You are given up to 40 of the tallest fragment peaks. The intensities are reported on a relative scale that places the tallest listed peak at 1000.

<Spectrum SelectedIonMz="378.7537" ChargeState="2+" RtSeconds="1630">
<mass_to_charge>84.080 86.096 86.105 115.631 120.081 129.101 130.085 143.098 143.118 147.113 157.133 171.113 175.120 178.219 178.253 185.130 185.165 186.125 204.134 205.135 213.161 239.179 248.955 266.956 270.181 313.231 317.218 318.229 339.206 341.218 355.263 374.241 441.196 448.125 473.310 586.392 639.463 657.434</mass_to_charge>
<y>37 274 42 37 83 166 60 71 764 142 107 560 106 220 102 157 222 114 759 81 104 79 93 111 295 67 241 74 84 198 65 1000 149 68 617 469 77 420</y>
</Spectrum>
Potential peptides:
#1 VALVGLGK, 0.99
Precursor error: +3.1 ppm | Intensity explained: 81% | Bonds covered: 7 of 7 | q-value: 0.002 | From protein: Uncharacterized protein (I4F81_008087, A0ACC3C6Y4)
Peak assignments:
147.113  y1
204.134  y2
317.218  y3
374.241  y4
473.310  y5
586.392  y6
657.434  y7
171.113  b2
129.101  y1-H2O
130.085  y1-NH3
186.125  y2-H2O
143.118  a2
157.133  internal AL-CO
185.130  internal AL
185.165  internal LV-CO
213.161  internal LV
270.181  internal LVG
341.218  internal ALVG
84.080  K-NH3 immonium
86.096  L/I immonium

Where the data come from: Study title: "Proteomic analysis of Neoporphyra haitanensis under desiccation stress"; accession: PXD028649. The biological source of the sample is Pyropia haitanensis. Recorded for this sample: material: thalli; treatment: hydrated (control). Proteolysis was carried out with trypsin. The fragmentation method was HCD, and the measurements were made on Orbitrap Fusion Lumos.